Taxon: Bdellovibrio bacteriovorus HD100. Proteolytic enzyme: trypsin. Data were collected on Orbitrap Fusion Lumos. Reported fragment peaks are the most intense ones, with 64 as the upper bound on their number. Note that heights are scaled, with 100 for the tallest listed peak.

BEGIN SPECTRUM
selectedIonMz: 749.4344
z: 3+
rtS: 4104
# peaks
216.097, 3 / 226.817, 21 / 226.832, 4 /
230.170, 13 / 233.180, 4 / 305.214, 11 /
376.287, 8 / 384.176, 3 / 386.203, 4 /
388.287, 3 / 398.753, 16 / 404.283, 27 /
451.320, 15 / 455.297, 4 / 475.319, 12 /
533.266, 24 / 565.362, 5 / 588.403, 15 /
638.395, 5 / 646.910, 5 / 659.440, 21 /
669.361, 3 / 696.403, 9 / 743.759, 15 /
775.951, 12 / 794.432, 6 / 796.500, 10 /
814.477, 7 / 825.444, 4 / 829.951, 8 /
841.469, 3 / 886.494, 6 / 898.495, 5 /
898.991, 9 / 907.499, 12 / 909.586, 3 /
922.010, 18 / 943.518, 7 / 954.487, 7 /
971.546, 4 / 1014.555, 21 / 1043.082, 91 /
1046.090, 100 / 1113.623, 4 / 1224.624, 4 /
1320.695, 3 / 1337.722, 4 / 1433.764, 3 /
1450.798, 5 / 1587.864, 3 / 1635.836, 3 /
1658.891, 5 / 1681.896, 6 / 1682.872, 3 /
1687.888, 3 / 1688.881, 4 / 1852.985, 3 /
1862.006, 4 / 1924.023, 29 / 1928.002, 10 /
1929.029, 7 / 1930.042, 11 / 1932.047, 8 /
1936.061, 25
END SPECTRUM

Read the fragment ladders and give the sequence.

The precursor's neutral mass is 2245.281 Da, given m/z 749.4344 and charge 3+.

y series, reading in from the C-terminus, initial value water plus a proton (19.018):
y1 451.320: +432.302 = K(+304.21)
y2 565.362: +114.042 = N
y3 696.403: +131.041 = M
y4 825.444: +129.041 = E
y5 954.487: +129.043 = E
y7 1224.624: +270.137 = a gap, perhaps N + R
y8 1337.722: +113.098 = L/I
y9 1450.798: +113.076 = L/I
y10 1587.864: +137.066 = H
y11 1658.891: +71.027 = A
MH+ minus the last y ion: 587.40 = residues left unassigned

b series read N-terminus first; origin at a proton (1.007):
b1 404.283: +403.276 = V with the terminal +304.21
b2 475.319: +71.036 = A
b3 588.403: +113.084 = L/I
b4 659.440: +71.037 = A
b5 796.500: +137.060 = H
b6 909.586: +113.086 = L/I

Result: (+304.21)-VALAHLL(270.137 Da)EEMNK(+304.21), incomplete where a mass is shown. Each L may be isoleucine.

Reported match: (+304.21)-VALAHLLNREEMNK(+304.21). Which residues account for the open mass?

NR accounts for the 270.137 gap (calc. 270.144).
Its calculated mass is 2245.286 Da, and the precursor gives 2245.281.

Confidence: high
Assigned peaks:
b1	404.28
b4	659.44
y13++	922.01
b5++	398.75
b3	588.40
precursor-NH3+++	743.76
y1	451.32
b2	475.32
b11++	775.95
tag ion	305.21
b5	796.50
b13++ 13C	898.99
y3	696.40
a1	376.29
y11++	829.95
y5	954.49
y10++	794.43
y12++	886.49
b13++	898.50
y9	1450.80
b9++	646.91
y2	565.36
b9-NH3++	638.40
y11	1658.89
y4	825.44
y8	1337.72
b6++	455.30
y7	1224.62
b12++	841.47
b6	909.59
y10	1587.86
y8++	669.36
y9-NH3	1433.76
y8-NH3	1320.70